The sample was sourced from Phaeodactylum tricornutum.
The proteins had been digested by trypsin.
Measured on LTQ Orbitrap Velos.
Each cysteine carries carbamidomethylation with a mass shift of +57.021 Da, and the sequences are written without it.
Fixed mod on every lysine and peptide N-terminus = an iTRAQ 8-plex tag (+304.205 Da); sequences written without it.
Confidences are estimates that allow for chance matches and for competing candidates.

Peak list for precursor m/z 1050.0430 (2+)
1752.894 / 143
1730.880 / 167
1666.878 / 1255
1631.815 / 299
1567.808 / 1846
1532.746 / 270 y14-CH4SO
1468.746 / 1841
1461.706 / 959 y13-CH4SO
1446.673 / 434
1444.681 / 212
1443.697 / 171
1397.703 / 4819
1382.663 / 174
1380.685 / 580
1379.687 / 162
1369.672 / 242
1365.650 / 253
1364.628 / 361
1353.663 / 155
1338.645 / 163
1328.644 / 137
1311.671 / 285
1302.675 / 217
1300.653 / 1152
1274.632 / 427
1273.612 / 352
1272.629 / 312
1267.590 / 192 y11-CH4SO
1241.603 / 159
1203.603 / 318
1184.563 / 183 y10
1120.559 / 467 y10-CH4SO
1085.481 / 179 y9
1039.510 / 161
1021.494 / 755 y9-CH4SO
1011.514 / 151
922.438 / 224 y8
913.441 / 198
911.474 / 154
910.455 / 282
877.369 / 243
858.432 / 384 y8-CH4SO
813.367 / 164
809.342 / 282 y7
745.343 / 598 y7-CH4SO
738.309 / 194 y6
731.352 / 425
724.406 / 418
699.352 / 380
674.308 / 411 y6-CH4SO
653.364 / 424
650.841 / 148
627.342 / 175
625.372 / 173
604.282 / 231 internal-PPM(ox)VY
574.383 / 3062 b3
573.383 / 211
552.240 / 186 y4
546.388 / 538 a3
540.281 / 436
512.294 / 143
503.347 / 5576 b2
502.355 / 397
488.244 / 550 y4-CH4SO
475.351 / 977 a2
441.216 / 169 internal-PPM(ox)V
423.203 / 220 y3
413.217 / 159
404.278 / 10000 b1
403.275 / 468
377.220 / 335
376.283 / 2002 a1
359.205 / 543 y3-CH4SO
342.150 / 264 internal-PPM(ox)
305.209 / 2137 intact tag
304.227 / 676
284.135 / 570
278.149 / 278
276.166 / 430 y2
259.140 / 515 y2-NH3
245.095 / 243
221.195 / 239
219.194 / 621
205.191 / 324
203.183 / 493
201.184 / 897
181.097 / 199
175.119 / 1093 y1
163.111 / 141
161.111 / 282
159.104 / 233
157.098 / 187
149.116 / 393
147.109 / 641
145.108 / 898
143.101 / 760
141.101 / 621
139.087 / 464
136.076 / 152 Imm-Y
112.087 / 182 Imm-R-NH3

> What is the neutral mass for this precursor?
It comes to 2098.071 Da, via (m/z − 1.00728) × 2.

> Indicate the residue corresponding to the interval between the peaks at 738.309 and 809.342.
Taking the difference yields 71.033, in agreement with alanine (A), residue mass 71.037.

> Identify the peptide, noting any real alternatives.
VVAPPM(ox)VYIAGEEM(ox)TR [99%]

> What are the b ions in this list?
b1, b2 and b3.

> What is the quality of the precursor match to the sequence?
-1.5 ppm, based on a calculated m/z of 1050.0446.